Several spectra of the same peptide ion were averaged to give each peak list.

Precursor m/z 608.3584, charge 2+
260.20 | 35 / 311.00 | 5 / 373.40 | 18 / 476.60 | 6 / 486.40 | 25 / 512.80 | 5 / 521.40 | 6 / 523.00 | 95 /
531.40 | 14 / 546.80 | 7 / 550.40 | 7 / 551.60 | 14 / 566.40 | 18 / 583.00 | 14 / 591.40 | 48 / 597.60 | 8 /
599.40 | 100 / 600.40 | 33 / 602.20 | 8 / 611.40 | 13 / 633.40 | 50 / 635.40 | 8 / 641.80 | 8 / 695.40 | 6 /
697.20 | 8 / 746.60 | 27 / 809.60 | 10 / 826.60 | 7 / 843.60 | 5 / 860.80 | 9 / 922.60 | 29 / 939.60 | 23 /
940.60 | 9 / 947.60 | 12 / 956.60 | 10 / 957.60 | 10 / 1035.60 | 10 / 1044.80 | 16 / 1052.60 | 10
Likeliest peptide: NGPSNLFLILK - 99%
Intensity explained: 64%
Bond coverage: 9 of 10
Order not shown by the fragments: L10-K11
Assigned peaks: {"260.20": "y2", "373.40": "y3", "486.40": "y4", "523.00": "y9++", "551.60": "y10++", "566.40": "b6-NH3", "599.40": "precursor-H2O++", "633.40": "y5", "746.60": "y6", "826.60": "b8-NH3", "860.80": "y7", "939.60": "b9-NH3", "940.60": "b9-NH3 isotope", "947.60": "y8", "956.60": "b9", "1044.80": "y9", "1052.60": "b10-NH3"}

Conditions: The sample material stems from Danio rerio. MS/MS fragmentation: CID. MS2 resolution: low (0.5 m/z tolerance).